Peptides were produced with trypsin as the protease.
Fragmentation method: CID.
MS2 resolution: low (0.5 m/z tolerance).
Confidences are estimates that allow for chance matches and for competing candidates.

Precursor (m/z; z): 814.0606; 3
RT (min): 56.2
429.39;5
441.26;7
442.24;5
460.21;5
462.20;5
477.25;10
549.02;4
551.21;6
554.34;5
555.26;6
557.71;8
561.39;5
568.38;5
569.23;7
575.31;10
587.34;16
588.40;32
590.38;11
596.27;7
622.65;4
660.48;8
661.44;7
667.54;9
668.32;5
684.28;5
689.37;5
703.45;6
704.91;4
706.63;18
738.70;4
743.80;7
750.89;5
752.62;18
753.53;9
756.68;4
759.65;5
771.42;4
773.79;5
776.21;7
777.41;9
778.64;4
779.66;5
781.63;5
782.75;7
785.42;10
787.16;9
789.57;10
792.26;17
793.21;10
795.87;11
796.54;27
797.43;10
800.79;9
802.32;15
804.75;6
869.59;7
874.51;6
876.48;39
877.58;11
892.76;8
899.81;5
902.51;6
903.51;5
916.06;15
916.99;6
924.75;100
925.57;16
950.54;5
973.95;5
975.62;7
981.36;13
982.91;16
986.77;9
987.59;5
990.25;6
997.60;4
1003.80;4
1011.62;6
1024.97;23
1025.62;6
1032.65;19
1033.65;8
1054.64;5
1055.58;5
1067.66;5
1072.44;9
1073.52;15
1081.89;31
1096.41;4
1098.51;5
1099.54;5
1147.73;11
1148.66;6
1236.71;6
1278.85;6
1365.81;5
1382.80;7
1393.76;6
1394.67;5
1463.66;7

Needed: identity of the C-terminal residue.
Arginine [R].

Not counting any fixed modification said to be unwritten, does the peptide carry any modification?
Yes. Modification(s): oxidation on M11.

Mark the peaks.
477.25 -> y5; 590.38 -> y6 +L; 703.45 -> y7 +L; 986.77 -> y10 +PDA; 924.75 -> y17(2+); 981.36 -> y18(2+) +I; 1024.97 -> y19(2+) +S; 1081.89 -> y20(2+) +N; 982.91 -> b17(2+); 1054.64 -> b19(2+) +GS; 462.20 -> b4-H2O; 575.31 -> b5-H2O; 987.59 -> y10 isotope

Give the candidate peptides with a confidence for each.
DYNSITLENEM(ox)KPDALLGSSAR 0.99